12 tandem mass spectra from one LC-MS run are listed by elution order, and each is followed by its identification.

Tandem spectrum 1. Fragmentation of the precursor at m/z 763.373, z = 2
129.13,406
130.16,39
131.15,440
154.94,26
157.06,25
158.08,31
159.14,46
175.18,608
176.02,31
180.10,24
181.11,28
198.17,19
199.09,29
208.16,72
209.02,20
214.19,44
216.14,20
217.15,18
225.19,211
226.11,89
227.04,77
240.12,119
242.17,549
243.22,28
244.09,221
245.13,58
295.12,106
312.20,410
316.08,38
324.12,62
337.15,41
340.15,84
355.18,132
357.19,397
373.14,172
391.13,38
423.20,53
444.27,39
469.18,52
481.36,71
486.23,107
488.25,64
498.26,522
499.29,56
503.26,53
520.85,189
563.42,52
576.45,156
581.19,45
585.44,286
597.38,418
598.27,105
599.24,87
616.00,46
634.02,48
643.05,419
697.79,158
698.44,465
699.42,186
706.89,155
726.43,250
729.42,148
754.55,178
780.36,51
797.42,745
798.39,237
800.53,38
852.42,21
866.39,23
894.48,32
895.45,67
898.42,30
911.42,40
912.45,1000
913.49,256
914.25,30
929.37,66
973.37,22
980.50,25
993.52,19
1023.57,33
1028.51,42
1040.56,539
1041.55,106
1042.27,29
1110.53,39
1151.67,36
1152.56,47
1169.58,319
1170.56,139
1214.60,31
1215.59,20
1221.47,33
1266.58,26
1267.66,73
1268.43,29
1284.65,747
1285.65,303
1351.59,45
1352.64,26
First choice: LQDEKDAEVWHR
Certainty: very strong
Molecular formula: C66H100N20O22
Order not shown by the fragments: none
Peak identities: 912.45: y7; 1284.65: y10; 797.42: y6; 175.18: y1; 242.17: b2; 1040.56: y8; 498.26: y3; 643.05: y10++; 597.38: y4; 312.20: y2; 357.19: b3; 1169.58: y9; 1285.65: y10 13C; 585.44: y9++; 913.49: y7 13C; 726.43: y5; 798.39: y6 13C; 225.19: b2-NH3; 520.85: y8++; 754.55: parent-H2O++; 576.45: y9-H2O++; 706.89: y11++; 729.42: b6; 1170.56: y9 13C; 486.23: b4; 295.12: y2-NH3; 1041.55: y8 13C; 598.27: y4 13C; 340.15: b3-NH3; 1267.66: y10-NH3; 895.45: y7-NH3; 929.37: b8; 499.29: y3 13C; 469.18: b4-NH3; 780.36: y6-NH3; 1152.56: y9-NH3; 159.14: Imm-W; 1351.59: b11; 214.19: a2; 1028.51: b9; 911.42: b8-H2O; 800.53: b7; 1151.67: y9-H2O; 1023.57: y8-NH3; 894.48: y7-H2O; 158.08: y1-NH3; 1214.60: b10; 1352.64: b11 13C; 1266.58: y10-H2O; 157.06: y1-H2O; 1215.59: b10 13C

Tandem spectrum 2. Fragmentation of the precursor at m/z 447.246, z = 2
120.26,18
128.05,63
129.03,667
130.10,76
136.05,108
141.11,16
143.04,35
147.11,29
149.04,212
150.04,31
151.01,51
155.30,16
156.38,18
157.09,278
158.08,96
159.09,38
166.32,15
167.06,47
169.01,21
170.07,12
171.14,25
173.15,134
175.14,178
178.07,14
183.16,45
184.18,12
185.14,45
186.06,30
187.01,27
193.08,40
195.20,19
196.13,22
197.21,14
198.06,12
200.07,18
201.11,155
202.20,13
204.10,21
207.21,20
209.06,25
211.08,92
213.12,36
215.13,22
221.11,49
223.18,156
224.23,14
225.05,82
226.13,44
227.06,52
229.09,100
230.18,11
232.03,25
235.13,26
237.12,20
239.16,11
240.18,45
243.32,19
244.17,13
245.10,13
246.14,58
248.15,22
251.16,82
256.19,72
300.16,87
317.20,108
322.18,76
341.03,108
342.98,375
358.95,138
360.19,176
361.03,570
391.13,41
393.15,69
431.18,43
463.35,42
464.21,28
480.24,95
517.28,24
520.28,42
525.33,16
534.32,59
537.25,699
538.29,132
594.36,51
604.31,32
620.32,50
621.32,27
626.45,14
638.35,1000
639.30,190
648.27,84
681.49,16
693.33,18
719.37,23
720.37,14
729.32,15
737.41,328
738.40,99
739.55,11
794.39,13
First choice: GVVTGYAAR
Certainty: very strong
Molecular formula: C39H64N12O12
Order not shown by the fragments: G1-V2
Peak identities: 638.35: y6; 537.25: y5; 129.03: a2; 737.41: y7; 157.09: b2; 639.30: y6 13C; 175.14: y1; 538.29: y5 13C; 136.05: Imm-Y; 317.20: y3; 229.09: y2-NH3; 738.40: y7 13C; 480.24: y4; 300.16: y3-NH3; 648.27: b7; 256.19: b3; 246.14: y2; 520.28: y5-NH3

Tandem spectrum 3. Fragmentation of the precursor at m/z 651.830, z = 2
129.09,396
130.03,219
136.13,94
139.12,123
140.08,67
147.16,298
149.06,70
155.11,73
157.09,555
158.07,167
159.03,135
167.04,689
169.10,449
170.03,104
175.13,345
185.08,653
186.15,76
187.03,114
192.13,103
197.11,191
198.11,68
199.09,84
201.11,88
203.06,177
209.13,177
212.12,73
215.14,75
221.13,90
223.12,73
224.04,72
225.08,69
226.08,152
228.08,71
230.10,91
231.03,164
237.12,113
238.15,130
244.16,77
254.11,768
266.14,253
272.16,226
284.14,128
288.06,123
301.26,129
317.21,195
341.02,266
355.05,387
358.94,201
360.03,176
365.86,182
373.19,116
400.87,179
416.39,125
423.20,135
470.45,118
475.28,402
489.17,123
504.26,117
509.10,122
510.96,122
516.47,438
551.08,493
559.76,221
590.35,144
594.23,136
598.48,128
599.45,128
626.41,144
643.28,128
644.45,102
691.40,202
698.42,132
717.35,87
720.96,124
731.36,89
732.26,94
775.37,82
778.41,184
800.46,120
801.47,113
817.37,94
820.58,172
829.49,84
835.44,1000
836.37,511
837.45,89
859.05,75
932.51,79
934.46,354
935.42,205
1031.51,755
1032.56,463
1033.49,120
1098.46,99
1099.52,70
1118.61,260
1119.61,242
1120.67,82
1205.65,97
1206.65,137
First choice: PATTDTADEILR
Certainty: strong
Molecular formula: C54H91N15O22
Order not shown by the fragments: A7-I10
Peak identities: 157.09: y1-H2O; 169.10: b2; 175.13: y1; 358.94: y6++; 698.42: y6-H2O; 288.06: y2; 800.46: y7-NH3; 1205.65: y11; 817.37: y7; 932.51: y8

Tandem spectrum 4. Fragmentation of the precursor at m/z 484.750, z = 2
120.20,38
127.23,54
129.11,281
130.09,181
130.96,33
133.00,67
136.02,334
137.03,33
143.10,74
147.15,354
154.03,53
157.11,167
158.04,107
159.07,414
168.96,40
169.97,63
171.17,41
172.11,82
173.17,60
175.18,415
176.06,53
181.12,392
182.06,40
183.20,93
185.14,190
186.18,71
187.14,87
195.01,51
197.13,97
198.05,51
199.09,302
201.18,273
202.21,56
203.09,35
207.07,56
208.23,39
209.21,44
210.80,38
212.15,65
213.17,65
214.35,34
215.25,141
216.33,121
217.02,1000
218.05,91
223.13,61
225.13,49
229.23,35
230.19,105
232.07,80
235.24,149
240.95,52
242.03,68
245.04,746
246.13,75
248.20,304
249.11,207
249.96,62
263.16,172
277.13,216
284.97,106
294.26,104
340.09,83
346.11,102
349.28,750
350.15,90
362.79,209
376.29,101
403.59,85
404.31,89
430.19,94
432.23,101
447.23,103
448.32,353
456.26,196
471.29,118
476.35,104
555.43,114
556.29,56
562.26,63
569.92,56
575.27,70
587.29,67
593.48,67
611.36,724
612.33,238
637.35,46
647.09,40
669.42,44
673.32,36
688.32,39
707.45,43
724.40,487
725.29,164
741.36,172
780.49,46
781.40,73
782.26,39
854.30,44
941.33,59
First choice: DEIYVTTK
Certainty: very strong
Molecular formula: C43H69N9O16
Order not shown by the fragments: D1-E2
Peak identities: 217.02: a2; 349.28: y3; 245.04: b2; 611.36: y5; 724.40: y6; 147.15: y1; 448.32: y4; 136.02: Imm-Y; 248.20: y2; 129.11: y1-H2O; 612.33: y5 13C; 362.79: y6++; 725.29: y6 13C; 230.19: y2-H2O; 350.15: y3 13C; 340.09: b3-H2O; 707.45: y6-NH3

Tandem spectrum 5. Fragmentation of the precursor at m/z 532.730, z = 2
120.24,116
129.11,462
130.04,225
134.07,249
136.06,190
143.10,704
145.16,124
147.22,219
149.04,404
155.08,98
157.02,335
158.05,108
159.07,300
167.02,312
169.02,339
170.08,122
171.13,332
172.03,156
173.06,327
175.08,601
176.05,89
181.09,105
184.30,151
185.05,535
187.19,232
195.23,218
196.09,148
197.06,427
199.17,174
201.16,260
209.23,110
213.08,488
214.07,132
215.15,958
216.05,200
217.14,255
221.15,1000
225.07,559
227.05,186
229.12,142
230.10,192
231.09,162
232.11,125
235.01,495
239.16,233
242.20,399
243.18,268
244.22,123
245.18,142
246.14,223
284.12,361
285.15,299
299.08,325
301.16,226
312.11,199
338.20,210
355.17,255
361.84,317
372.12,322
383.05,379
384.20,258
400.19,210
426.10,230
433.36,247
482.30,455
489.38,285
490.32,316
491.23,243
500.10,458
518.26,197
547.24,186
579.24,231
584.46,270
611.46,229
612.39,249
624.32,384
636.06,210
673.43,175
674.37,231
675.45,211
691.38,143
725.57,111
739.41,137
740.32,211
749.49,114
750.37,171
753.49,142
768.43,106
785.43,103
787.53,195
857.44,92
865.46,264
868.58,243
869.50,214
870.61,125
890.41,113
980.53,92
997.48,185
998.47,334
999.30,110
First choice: VANDFPDATD
Certainty: strong
Molecular formula: C45H65N11O19
Order not shown by the fragments: V1-A2, N3-D4, P6-A8
Peak identities: 143.10: a2; 235.01: y2; 171.13: b2; 134.07: y1; 400.19: b4; 518.26: y5; 547.24: b5; 120.24: Imm-F

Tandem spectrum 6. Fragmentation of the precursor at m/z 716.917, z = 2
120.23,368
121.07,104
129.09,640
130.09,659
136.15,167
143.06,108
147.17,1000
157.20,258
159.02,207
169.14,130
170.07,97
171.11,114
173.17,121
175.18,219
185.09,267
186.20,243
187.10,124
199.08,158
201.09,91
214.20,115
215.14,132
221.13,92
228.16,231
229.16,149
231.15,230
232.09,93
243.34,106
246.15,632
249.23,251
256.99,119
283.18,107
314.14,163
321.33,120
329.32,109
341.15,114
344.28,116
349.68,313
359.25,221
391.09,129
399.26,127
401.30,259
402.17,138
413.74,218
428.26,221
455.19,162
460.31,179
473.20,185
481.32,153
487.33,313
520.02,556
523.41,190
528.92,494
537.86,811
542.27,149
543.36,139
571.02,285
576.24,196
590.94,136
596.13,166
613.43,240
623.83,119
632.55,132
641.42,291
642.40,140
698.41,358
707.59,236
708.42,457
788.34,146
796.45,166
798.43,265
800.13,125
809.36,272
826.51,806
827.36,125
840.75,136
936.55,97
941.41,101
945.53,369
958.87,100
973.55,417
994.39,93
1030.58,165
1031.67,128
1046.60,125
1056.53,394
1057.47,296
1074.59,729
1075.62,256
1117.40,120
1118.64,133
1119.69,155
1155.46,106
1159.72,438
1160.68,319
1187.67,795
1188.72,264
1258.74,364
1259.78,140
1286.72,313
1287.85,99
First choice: RGITNVGQFTLVK
Certainty: very strong
Molecular formula: C64H109N19O18
Order not shown by the fragments: R1-G2, I3-T4
Peak identities: 147.17: y1; 537.86: b10++; 826.51: b8; 1187.67: b11; 1074.59: b10; 130.09: y1-NH3; 129.09: a1; 246.15: y2; 973.55: b9; 1056.53: b10-H2O; 120.23: Imm-F; 698.41: b7; 349.68: b7++; 487.33: b9++; 1286.72: b12; 1057.47: b10-H2O 13C; 641.42: b6; 1188.72: b11 13C; 1075.62: b10 13C; 228.16: y2-H2O; 428.26: b4; 359.25: y3; 460.31: y4; 542.27: b5; 642.40: b6 13C; 827.36: b8 13C; 214.20: b2; 1287.85: b12 13C

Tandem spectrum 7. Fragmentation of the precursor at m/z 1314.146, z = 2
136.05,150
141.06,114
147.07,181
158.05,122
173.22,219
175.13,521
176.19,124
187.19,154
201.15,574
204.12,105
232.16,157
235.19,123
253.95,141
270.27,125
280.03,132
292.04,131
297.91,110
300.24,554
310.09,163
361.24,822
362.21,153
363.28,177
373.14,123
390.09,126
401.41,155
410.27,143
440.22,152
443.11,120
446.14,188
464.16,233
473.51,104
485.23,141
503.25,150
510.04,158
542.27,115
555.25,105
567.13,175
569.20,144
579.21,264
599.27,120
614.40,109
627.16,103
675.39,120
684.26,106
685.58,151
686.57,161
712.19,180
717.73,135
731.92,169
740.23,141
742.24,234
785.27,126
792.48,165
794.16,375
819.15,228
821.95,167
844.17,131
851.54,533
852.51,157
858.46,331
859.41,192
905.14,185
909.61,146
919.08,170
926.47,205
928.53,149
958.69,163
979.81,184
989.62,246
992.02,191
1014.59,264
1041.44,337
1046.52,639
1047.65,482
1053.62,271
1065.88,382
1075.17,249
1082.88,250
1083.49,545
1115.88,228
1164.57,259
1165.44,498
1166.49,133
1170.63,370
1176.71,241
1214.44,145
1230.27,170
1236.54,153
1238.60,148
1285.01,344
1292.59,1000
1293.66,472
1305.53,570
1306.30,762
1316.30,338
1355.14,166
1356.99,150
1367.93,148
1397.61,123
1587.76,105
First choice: TVVYPGHGDDTTLGAERPSLAEWR
Certainty: strong
Molecular formula: C115H175N33O38
Order not shown by the fragments: T1-V2, P5-D9, T11-E16, P18-E22
Peak identities: 361.24: y2; 201.15: b2; 1305.53: parent-H2O++; 300.24: b3; 1083.49: y20++; 851.54: y15++; 175.13: y1; 794.16: y14++; 1041.44: b10; 858.46: y7; 1014.59: y8; 1164.57: y21++; 173.22: a2; 926.47: b9; 859.41: y7 13C; 362.21: y2 13C; 136.05: Imm-Y; 599.27: b6-H2O; 542.27: b5-H2O

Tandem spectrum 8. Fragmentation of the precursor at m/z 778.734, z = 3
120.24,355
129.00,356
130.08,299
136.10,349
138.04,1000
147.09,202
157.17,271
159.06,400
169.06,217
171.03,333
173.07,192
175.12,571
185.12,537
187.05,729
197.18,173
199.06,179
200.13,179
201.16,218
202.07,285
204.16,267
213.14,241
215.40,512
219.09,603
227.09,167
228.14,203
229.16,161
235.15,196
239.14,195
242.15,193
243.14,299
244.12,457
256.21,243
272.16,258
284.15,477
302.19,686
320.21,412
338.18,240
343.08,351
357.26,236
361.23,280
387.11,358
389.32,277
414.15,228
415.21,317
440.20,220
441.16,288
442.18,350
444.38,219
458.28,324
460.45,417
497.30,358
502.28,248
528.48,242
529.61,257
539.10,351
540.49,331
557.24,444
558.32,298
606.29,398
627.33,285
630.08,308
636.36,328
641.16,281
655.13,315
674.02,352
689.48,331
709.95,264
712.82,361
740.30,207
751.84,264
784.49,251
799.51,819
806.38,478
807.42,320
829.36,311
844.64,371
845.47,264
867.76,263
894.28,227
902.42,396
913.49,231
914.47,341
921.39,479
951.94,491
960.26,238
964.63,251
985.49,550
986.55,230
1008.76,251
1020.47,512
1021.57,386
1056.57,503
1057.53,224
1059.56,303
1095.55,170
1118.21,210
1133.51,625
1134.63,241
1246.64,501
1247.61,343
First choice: AM(+15.99)TLVDAGVDVLIVDTAHAHNR
Certainty: very strong
Molecular formula: C99H164N30O33S
Order not shown by the fragments: A1-M2, A7-V11, T16-H18, A19-N21
Peak identities: 1133.51: y10; 219.09: b2; 175.12: y1; 1020.47: y9; 1246.64: y11; 951.94: y18++; 921.39: y8; 806.38: y7; 320.21: b3; 902.42: y17++; 1021.57: y9 13C; 844.64: y16++; 497.30: y4; 1247.61: y11 13C; 807.42: y7 13C; 415.21: b4-H2O; 272.16: y2-NH3; 1134.63: y10 13C

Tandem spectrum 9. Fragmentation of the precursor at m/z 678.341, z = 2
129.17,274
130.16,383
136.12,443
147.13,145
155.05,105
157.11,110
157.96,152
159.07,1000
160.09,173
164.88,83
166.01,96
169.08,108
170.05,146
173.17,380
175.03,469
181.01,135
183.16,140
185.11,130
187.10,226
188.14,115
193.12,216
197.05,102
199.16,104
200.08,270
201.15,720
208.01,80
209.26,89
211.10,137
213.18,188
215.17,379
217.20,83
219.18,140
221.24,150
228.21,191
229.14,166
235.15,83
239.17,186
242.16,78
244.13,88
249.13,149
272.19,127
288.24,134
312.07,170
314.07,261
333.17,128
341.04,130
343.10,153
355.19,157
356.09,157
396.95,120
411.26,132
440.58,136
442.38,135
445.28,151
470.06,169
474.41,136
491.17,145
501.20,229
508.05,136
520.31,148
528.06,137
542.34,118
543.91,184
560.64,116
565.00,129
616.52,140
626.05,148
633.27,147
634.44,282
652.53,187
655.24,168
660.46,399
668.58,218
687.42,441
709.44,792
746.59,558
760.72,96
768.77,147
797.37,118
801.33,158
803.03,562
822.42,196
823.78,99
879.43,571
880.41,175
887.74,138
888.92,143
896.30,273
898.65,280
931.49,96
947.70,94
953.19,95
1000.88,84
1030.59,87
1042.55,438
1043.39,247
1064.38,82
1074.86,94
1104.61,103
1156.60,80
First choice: AEIYGIGGSWFR
Certainty: very strong
Molecular formula: C64H90N16O17
Order not shown by the fragments: A1-E2, G8-F11
Peak identities: 159.07: Imm-W; 709.44: y6; 201.15: b2; 879.43: y8; 175.03: y1; 136.12: Imm-Y; 1042.55: y9; 173.17: a2; 314.07: b3; 1043.39: y9 13C; 822.42: y7; 652.53: y5; 880.41: y8 13C; 183.16: b2-H2O; 157.11: y1-H2O

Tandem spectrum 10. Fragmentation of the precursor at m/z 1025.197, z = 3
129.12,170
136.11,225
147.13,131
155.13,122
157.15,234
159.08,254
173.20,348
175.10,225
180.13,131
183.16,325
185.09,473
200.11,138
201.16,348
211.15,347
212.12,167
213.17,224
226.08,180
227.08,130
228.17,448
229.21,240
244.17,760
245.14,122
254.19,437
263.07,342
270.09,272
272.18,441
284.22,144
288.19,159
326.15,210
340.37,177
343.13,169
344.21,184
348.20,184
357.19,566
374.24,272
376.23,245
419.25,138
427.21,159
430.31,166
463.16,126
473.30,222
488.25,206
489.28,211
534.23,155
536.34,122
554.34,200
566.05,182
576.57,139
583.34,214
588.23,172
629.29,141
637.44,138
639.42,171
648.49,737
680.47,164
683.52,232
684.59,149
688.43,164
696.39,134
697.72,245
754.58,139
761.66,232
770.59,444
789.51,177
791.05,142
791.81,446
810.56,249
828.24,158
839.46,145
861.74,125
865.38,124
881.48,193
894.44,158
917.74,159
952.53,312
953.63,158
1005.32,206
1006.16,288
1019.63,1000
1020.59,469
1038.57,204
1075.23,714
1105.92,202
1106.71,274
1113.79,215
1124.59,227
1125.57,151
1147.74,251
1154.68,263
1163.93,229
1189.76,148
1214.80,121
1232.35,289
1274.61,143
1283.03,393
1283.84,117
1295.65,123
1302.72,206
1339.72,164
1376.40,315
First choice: INPGDSPEQKLDLDVLSQTAYTTVMLPK
Certainty: strong
Molecular formula: C135H221N33O46S
Order not shown by the fragments: I1-N2, P3-E8, Q9-L16, S17-Q18, T19-A20, T23-V24
Peak identities: 1019.63: parent-H2O+++; 244.17: y2; 357.19: y3; 228.17: b2; 211.15: b2-NH3; 952.53: y8; 810.56: b8; 1124.59: y10; 136.11: Imm-Y; 488.25: y4; 789.51: y7; 129.12: y1-H2O; 1339.72: y12; 688.43: y6; 953.63: y8 13C; 1125.57: y10 13C; 200.11: a2; 147.13: y1

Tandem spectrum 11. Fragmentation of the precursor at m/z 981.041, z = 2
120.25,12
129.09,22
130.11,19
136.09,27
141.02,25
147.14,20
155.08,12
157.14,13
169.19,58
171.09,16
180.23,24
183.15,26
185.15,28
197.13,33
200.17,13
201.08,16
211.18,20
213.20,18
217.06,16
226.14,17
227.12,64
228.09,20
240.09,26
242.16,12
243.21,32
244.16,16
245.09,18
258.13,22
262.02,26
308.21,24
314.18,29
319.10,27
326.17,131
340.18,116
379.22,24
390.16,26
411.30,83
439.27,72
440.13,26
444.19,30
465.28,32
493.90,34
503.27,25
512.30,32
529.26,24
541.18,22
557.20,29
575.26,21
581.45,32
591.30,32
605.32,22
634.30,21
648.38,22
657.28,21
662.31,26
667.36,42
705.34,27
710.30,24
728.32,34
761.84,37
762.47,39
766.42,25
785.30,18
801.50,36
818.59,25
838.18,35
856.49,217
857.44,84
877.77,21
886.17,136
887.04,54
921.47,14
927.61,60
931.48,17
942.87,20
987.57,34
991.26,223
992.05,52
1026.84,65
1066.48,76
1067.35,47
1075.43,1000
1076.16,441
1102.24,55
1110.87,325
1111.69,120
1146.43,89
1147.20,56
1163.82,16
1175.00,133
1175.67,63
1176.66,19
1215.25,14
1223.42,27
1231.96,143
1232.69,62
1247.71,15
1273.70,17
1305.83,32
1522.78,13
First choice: VPELPGAGSLLAPPWTVEK
Certainty: strong
Molecular formula: C92H145N21O26
Order not shown by the fragments: V1-P2, P5-L10, W15-E18
Peak identities: 856.49: y7; 326.17: b3; 857.44: y7 13C; 411.30: a4; 439.27: b4; 927.61: y8; 169.19: a2; 197.13: b2; 662.31: y5; 440.13: b4 13C; 818.59: y16++; 308.21: b3-H2O; 129.09: y1-H2O; 258.13: y2-H2O; 575.26: b6-H2O; 147.14: y1; 921.47: b10

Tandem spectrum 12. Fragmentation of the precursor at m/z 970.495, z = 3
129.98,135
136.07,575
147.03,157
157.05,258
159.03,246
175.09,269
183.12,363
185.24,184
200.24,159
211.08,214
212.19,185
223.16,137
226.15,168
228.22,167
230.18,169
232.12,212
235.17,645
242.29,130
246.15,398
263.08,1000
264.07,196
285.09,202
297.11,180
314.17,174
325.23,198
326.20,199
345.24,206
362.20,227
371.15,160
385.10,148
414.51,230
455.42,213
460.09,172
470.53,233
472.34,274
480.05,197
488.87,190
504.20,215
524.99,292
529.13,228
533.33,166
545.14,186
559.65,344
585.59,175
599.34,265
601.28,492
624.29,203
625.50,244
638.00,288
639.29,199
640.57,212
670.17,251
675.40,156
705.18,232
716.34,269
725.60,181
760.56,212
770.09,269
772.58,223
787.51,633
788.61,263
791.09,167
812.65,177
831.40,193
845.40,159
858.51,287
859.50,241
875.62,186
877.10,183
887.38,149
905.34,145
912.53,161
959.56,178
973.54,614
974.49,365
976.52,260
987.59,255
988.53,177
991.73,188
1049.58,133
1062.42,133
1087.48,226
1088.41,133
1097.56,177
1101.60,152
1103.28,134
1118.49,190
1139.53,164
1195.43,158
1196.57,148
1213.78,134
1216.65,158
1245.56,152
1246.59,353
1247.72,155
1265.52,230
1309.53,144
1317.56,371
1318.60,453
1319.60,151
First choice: VYVPFSATSVSQAAAIAC(+57.02)LDAADELLAR
Certainty: strong
Molecular formula: C128H205N33O42S
Order not shown by the fragments: V1-Y2, P4-I16
Peak identities: 263.08: b2; 235.17: a2; 973.54: y9; 136.07: Imm-Y; 601.28: y5; 246.15: y2; 1317.56: y12; 974.49: y9 13C; 1246.59: y11; 858.51: y8; 472.34: y4; 716.34: y6; 175.09: y1; 157.05: y1-H2O; 362.20: b3; 1097.56: b22++; 912.53: b18++; 1247.72: y11 13C

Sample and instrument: The origin of the sample is Mycolicibacterium smegmatis. The sample: material: whole cells; medium: Middlebrook 7H9; time: mid-exponential phase (OD600 0.8); genotype: nagA deletion mutant. Cleaved with trypsin. MS/MS acquired on Orbitrap Fusion. Fragment m/z values are accurate only to about 0.5.